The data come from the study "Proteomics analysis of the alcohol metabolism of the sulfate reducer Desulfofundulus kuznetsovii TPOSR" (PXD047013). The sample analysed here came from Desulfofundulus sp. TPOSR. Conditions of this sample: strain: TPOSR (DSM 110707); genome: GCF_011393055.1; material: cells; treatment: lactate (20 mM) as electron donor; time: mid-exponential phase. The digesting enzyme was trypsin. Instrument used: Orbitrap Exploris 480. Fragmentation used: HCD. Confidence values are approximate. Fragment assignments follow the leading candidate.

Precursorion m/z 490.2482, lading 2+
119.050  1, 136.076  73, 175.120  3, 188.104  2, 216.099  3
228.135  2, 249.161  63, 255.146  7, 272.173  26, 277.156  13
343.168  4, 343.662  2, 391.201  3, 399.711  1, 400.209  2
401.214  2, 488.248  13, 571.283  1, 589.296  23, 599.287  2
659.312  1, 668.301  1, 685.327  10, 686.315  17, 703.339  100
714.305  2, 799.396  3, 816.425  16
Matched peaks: none
ID: unidentified